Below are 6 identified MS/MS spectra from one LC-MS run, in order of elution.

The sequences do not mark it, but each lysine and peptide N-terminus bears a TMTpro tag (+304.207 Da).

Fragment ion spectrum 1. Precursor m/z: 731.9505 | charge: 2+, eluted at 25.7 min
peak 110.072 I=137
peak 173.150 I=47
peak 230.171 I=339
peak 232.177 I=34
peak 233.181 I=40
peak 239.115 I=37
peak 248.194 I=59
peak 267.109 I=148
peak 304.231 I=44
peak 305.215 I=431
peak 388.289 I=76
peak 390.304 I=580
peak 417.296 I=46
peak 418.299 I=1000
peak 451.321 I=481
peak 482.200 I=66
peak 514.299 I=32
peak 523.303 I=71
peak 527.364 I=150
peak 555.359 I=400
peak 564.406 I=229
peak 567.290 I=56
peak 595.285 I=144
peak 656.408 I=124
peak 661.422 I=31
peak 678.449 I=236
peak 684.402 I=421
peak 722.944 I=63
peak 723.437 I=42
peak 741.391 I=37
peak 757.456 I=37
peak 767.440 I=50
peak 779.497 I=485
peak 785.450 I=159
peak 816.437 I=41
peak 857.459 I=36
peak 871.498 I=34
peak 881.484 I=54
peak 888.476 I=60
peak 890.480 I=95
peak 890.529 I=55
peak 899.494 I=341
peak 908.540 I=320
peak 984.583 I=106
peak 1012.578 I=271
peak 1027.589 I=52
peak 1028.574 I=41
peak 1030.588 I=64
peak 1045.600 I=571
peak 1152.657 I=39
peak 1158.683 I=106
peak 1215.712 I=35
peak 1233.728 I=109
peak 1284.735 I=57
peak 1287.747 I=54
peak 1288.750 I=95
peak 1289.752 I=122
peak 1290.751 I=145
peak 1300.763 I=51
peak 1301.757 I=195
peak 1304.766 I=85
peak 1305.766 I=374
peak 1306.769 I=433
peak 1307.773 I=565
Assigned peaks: 451.321 (y1 +K), 564.406 (y2 +L), 678.449 (y3 +N), 779.497 (y4 +T), 908.540 (y5 +E), 1045.600 (y6 +H), 523.303 (y6^2), 418.299 (b1 +I), 555.359 (b2 +H), 684.402 (b3 +E), 785.450 (b4 +T), 899.494 (b5 +N), 1012.578 (b6 +L), 661.422 (y3-NH3), 890.529 (y5-H2O), 1027.589 (y6-H2O), 1028.574 (y6-NH3), 514.299 (y6-H2O^2), 767.440 (b4-H2O), 881.484 (b5-H2O), 390.304 (a1), 527.364 (a2), 656.408 (a3), 757.456 (a4), 871.498 (a5), 984.583 (a6), 722.944 (p-H2O^2), 723.437 (p-NH3^2), 239.115 (int(HE-CO)), 267.109 (int(HE)), 482.200 (int(HETN)), 110.072 (imm(H)), 305.215 (intact tag)
First choice: IHETNLK, probability 99%
Matched intensity: 66%

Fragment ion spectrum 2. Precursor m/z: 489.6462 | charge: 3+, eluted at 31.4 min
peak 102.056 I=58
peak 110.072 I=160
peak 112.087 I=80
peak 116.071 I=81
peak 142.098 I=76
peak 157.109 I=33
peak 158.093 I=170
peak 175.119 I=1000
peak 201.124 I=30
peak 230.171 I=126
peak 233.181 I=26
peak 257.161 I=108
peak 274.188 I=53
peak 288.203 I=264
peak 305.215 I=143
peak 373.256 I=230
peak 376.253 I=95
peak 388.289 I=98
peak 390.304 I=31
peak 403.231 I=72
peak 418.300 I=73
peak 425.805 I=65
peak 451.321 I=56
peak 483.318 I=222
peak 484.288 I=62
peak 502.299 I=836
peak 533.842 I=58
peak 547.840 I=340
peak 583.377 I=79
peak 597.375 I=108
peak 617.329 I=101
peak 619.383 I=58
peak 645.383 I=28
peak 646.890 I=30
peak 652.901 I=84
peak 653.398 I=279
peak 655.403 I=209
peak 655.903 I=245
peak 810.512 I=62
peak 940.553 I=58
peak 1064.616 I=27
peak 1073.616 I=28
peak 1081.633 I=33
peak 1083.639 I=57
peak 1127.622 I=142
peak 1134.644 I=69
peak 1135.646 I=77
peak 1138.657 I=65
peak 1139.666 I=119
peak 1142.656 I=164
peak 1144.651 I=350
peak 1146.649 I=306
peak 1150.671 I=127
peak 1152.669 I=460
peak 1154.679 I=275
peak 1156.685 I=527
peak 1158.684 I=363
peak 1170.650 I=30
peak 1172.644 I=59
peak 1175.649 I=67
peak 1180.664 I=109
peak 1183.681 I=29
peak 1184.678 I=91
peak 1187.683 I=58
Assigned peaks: 175.119 (y1 +R), 274.188 (y2 +V), 373.256 (y3 +V), 502.299 (y4 +E), 617.329 (y5 +D), 418.300 (b1 +L), 425.805 (b2^2 +K), 483.318 (b3^2 +D), 547.840 (b4^2 +E), 597.375 (b5^2 +V), 157.109 (y1-H2O), 158.093 (y1-NH3), 257.161 (y2-NH3), 484.288 (y4-H2O), 390.304 (a1), 102.056 (imm(E)), 112.087 (imm(R-NH3)), 305.215 (intact tag)
First choice: LKDEVVR, probability 99%
Matched intensity: 39%

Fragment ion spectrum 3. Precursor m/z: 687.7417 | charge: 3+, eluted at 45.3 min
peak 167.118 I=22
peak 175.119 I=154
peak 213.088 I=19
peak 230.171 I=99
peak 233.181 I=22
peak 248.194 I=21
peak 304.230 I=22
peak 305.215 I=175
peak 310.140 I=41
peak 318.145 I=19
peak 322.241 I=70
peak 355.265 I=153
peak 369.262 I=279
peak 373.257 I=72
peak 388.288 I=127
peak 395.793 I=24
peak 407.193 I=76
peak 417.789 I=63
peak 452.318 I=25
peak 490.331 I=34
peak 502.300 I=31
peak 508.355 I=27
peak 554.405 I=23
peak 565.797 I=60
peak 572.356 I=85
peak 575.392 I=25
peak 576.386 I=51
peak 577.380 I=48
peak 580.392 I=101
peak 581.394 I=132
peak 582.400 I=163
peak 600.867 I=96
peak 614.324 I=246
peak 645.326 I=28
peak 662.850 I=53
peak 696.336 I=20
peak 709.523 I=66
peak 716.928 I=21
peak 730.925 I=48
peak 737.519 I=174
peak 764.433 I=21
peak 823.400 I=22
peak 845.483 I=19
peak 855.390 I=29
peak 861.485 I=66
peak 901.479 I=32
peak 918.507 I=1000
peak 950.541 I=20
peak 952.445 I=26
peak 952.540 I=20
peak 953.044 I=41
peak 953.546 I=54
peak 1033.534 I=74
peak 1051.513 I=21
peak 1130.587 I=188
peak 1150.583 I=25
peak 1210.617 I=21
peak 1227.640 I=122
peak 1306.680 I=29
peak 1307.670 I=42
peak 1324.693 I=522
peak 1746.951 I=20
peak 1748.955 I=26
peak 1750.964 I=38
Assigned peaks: 175.119 (y1 +R), 373.257 (y3 +VV), 502.300 (y4 +E), 764.433 (y6 +YV), 861.485 (y7 +P), 918.507 (y8 +G), 1033.534 (y9 +D), 1130.587 (y10 +P), 565.797 (y10^2), 1227.640 (y11 +P), 614.324 (y11^2), 1324.693 (y12 +P), 662.850 (y12^2), 737.519 (b1 +K), 369.262 (b1^2), 417.789 (b2^2 +P), 572.356 (b5^2 +PPD), 600.867 (b6^2 +G), 730.925 (b8^2 +PY), 901.479 (y8-NH3), 1210.617 (y11-NH3), 1306.680 (y12-H2O), 1307.670 (y12-NH3), 709.523 (a1), 213.088 (int(PD)), 310.140 (int(PPD)), 318.145 (int(GPY)), 407.193 (int(PPPD)), 305.215 (intact tag)
First choice: KPPPDGPYVEVVR, probability 99%
Matched intensity: 71%

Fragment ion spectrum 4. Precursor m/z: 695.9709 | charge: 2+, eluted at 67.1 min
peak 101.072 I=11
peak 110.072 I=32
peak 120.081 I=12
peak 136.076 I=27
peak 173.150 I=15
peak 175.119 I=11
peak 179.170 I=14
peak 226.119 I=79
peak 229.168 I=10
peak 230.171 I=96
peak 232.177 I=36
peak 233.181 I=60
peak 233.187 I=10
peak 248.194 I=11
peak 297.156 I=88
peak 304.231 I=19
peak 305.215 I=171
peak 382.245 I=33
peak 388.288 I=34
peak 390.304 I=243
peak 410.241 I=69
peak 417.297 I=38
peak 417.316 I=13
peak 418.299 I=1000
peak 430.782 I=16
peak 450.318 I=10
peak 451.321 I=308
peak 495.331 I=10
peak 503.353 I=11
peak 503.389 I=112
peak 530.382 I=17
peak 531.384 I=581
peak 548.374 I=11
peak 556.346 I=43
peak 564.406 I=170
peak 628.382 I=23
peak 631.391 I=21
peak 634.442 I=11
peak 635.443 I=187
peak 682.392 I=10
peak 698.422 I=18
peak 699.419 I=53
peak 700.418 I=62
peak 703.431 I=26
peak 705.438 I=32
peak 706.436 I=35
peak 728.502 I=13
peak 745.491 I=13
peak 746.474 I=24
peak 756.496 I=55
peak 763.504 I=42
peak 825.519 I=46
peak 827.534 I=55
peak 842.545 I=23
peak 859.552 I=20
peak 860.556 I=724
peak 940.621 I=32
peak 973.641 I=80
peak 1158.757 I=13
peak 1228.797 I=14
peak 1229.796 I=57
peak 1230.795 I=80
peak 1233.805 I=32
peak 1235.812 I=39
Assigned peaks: 451.321 (y1 +K), 564.406 (y2 +L), 635.443 (y3 +A), 763.504 (y4 +Q), 860.556 (y5 +P), 430.782 (y5^2), 973.641 (y6 +I), 418.299 (b1 +L), 531.384 (b2 +I), 756.496 (b4 +PQ), 827.534 (b5 +A), 940.621 (b6 +L), 745.491 (y4-H2O), 746.474 (y4-NH3), 390.304 (a1), 503.389 (a2), 728.502 (a4), 226.119 (int(PQ)), 297.156 (int(PQA)), 410.241 (int(IPQA)), 101.072 (imm(Q)), 305.215 (intact tag)
First choice: LIPQALK, probability 99%
Matched intensity: 77%

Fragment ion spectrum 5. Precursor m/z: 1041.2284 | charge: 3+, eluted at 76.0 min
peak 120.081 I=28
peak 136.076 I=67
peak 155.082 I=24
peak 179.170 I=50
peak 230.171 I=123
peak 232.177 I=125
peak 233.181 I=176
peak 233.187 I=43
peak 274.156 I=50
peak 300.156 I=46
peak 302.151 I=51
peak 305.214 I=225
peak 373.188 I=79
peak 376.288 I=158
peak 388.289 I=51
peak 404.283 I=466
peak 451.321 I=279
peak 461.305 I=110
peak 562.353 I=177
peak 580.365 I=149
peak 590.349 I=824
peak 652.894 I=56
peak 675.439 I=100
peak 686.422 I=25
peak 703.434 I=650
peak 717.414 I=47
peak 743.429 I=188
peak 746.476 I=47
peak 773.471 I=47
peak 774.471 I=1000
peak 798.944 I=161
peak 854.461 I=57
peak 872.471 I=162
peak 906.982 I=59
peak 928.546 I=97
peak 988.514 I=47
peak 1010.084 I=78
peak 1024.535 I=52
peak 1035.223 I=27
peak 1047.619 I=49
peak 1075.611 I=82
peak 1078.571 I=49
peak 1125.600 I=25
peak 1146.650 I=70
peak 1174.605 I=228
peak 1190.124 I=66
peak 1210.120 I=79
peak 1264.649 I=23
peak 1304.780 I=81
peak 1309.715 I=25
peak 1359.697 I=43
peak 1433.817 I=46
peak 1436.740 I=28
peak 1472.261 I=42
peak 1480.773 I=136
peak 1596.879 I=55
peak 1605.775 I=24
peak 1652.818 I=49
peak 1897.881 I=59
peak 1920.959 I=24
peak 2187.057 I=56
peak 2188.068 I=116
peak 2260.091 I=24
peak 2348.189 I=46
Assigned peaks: 451.321 (y1 +K), 580.365 (y2 +E), 743.429 (y3 +Y), 872.471 (y4 +E), 1304.780 (y5 +K), 652.894 (y5^2), 1433.817 (y6 +E), 717.414 (y6^2), 1596.879 (y7 +Y), 798.944 (y7^2), 906.982 (y9^2 +SE), 988.514 (y10^2 +Y), 2348.189 (y14), 1174.605 (y14^2), 1210.120 (y15^2 +A), 1359.697 (y18^2 +GEI), 404.283 (b1 +V), 461.305 (b2 +G), 590.349 (b3 +E), 703.434 (b4 +I), 774.471 (b5 +A), 928.546 (b7 +PG), 1075.611 (b8 +F), 1146.650 (b9 +A), 1309.715 (b10 +Y), 1125.600 (b15^2), 1190.124 (b16^2 +E), 854.461 (y4-H2O), 376.288 (a1), 562.353 (a3), 675.439 (a4), 746.476 (a5), 1047.619 (a8), 1035.223 (p-H2O^3), 155.082 (int(PG)), 300.156 (int(GEI)), 302.151 (int(PGF)), 373.188 (int(APGF)), 120.081 (imm(F)), 136.076 (imm(Y)), 305.214 (intact tag)
First choice: VGEIAPGFAYSEYEKEYEK, probability 99%
Matched intensity: 81%

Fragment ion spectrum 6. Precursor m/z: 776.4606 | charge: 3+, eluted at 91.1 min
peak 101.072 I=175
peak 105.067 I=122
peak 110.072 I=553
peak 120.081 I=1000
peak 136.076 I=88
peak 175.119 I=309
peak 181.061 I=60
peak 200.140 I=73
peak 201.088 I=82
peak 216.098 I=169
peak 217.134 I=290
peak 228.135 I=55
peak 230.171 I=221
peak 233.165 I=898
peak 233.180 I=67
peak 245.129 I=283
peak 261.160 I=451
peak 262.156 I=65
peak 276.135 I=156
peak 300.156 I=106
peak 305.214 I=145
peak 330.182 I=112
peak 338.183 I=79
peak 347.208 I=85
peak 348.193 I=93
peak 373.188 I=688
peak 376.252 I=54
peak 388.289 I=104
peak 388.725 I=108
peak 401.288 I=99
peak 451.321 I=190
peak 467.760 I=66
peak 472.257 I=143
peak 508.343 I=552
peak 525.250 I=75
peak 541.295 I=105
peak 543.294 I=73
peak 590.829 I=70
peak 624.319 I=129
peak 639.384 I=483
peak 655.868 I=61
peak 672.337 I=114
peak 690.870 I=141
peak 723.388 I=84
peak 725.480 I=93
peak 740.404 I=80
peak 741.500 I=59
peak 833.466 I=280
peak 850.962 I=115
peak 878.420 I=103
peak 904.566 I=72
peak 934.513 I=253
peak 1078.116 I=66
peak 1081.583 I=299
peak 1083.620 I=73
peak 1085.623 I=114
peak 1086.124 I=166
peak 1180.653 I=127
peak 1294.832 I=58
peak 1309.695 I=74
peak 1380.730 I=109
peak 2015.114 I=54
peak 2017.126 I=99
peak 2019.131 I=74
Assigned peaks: 175.119 (y1 +R), 401.288 (y3 +LL), 741.500 (y6 +NLL), 904.566 (y7 +Y), 725.480 (y9^2 +KL), 878.420 (b5), 655.868 (b6^2 +K), 850.962 (b9^2 +LYN), 136.076 (imm(Y)), 305.214 (intact tag)
First choice: NNTEDKLYNLLLLR, probability 90%
Matched intensity: 10%

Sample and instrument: Taxonomy: Mus musculus. Experimental condition: material: heart tissue; fraction: 40. Proteins were digested with trypsin. Instrument: Q Exactive HF, HCD.